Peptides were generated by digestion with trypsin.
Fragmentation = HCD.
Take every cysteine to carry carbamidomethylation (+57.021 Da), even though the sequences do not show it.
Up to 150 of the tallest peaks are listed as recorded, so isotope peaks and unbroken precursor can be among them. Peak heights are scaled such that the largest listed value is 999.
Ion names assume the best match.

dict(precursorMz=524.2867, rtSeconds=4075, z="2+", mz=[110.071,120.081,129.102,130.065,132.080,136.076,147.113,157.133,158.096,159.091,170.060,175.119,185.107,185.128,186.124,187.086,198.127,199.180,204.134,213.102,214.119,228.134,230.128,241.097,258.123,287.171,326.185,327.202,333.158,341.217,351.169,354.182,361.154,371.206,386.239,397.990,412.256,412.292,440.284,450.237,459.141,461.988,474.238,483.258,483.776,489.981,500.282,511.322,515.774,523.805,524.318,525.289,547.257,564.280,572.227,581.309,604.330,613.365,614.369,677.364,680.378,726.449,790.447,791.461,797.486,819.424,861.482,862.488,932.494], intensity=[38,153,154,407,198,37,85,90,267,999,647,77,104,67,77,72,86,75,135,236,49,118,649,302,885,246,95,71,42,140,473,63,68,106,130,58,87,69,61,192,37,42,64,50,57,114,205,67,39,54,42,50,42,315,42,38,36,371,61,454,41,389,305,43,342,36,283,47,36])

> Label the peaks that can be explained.
y1: 147.113
y2: 204.134
y3: 351.169
y4: 450.237
y5: 564.280
y6: 677.364
y7: 790.447
y8: 861.482
b2: 258.123
b3: 371.206
y1-H2O: 129.102
y2-H2O: 186.124
y3-CH4SO: 287.171
y3-H2O: 333.158
y4-CH4SO: 386.239
y5-CH4SO: 500.282
y5-NH3: 547.257
y6-CH4SO: 613.365
y7-CH4SO: 726.449
y8-CH4SO: 797.486
b5-NH3: 581.309
b6-NH3: 680.378
a2: 230.128
prec-NH3 2+: 515.774
int(AI-CO): 157.133
int(AI): 185.128
int(NV): 214.119
int(LN): 228.134
int(LNV): 327.202
int(ILN): 341.217
int(NVM[+15.9949]): 361.154
int(AILN): 412.256
int(ILNV): 440.284
int(LNVM[+15.9949]): 474.238
immonium W: 159.091
y6-CH4SO M+1: 614.369
y8 M+1: 862.488

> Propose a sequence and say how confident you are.
WAILNVM[+15.9949]GK [99%]